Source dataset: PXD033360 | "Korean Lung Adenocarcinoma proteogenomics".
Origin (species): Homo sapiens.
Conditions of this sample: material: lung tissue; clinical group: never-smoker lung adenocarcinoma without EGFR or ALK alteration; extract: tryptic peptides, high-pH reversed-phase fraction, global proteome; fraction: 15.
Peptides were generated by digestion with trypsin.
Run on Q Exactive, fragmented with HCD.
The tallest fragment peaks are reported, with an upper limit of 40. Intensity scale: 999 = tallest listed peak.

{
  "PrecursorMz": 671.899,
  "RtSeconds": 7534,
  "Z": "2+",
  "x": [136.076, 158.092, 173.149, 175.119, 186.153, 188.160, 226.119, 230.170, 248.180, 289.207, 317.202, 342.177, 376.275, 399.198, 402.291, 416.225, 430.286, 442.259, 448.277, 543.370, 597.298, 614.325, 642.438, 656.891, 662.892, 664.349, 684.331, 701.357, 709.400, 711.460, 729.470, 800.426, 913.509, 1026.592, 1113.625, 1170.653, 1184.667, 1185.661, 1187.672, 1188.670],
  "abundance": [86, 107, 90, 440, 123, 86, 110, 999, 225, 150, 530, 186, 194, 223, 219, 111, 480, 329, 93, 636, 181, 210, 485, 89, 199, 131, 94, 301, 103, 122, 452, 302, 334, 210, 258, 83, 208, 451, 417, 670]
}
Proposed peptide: (tmt)-SILVSPTGPSR (99%)
Chemical formula: C56[13C]4H104N15[15N]O18
Matched intensity: 65%
Bond coverage: 7 of 10
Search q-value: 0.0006
Protein match: Ribosomal RNA processing protein 1 homolog B (RRP1B, Q14684)
Position in protein: 702-712
Residues whose order the peaks leave open: P6-T7, G8-S10
Assigned peaks: 158.092 (y1-NH3+), 175.119 (y1+), 230.170 (cleaved tag), 289.207 (a1+), 317.202 (b1+), 342.177 (y3-NH3+), 399.198 (y4-NH3+), 402.291 (a2+), 416.225 (y4+), 430.286 (b2+), 543.370 (b3+), 597.298 (y6-NH3+), 614.325 (y6+), 642.438 (b4+), 662.892 (precursor-H2O++), 684.331 (y7-NH3+), 701.357 (y7+), 711.460 (b5-H2O+), 729.470 (b5+), 800.426 (y8+), 913.509 (y9+), 1026.592 (y10+)